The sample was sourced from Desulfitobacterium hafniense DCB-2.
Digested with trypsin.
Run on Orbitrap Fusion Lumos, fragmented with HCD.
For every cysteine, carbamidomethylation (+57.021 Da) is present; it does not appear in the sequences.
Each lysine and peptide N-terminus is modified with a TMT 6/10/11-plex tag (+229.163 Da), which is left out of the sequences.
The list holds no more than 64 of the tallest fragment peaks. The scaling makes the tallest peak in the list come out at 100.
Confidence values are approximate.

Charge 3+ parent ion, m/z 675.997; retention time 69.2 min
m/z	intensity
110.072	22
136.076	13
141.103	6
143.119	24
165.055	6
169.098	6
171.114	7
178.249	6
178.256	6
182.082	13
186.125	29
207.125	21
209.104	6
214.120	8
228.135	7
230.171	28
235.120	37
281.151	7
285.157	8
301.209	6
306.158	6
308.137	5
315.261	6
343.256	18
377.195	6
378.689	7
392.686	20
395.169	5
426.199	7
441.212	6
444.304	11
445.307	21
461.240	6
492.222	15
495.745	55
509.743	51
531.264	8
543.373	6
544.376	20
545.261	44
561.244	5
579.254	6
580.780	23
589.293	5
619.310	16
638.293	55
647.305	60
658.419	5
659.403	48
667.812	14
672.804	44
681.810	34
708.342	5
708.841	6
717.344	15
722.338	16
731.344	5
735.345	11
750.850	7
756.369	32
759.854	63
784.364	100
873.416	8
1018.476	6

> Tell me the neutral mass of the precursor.
Evaluating 3 × (m/z − 1.00728) gives 2024.969 Da.

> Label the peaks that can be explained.
- y1, 182.082
- y2, 281.151
- b1, 301.209
- b2, 461.240
- b4, 647.305
- b5, 784.364
- b5++, 392.686
- b6++, 441.212
- b7, 1018.476
- b7++, 509.743
- b8++, 545.261
- b9++, 580.780
- b10++, 638.293
- b11++, 681.810
- b12++, 731.344
- b13++, 759.854
- b15++, 873.416
- b11-H2O++, 672.804
- b12-H2O++, 722.338
- b13-H2O++, 750.850
- a4, 619.310
- a5, 756.369
- internal GI-CO, 143.119
- internal GI, 171.114
- internal NV-CO, 186.125
- internal HP-CO, 207.125
- internal HA, 209.104
- internal NV, 214.120
- internal IN, 228.135
- internal HP, 235.120
- internal GIN, 285.157
- internal PHA, 306.158
- internal PHAA, 377.195
- internal HAAD, 395.169
- internal PHAAD, 492.222
- internal PHAADS, 579.254
- imm H, 110.072
- imm Y, 136.076
- cleaved tag, 230.171

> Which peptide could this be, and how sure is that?
ACGEHPHAADSVGINVY
Probability: 99%
Next best: none in contention

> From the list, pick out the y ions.
y1 and y2.